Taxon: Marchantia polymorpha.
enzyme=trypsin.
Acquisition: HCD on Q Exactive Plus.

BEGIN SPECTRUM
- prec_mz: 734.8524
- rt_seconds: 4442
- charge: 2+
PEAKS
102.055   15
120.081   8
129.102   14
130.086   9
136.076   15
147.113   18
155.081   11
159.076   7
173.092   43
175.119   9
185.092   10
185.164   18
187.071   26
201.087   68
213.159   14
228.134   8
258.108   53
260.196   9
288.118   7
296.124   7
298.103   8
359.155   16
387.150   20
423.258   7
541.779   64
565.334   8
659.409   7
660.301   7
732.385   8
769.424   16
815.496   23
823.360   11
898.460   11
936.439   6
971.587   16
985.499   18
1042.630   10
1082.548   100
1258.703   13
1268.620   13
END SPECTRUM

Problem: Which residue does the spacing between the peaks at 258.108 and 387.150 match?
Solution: The spacing of 129.042 matches glutamate (E), whose residue mass is 129.043.

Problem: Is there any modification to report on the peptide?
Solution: Modifications to report: none.

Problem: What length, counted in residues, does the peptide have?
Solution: It contains 14 residues.

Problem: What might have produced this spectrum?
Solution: AEGEPSEGFAAYIK
P(correct): 99%

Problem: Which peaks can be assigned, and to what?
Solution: 147.113 -> y1; 260.196 -> y2; 423.258 -> y3; 565.334 -> y5; 769.424 -> y7; 898.460 -> y8; 985.499 -> y9; 1082.548 -> y10; 541.779 -> y10²⁺; 1268.620 -> y12; 201.087 -> b2; 258.108 -> b3; 387.150 -> b4; 129.102 -> y1-H2O; 130.086 -> y1-NH3; 173.092 -> a2; 359.155 -> a4; 159.076 -> internal-EG-CO; 185.092 -> internal-PS; 187.071 -> internal-EG; 102.055 -> immonium E; 120.081 -> immonium F; 136.076 -> immonium Y

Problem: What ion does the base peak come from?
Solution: What appears at m/z 1082.548 is y10, namely the last 10 residues (PSEGFAAYIK), charge 1+.

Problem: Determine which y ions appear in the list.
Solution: y1, y2, y3, y5, y7, y8, y9, y10 and y12.

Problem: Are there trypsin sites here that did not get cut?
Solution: None were missed.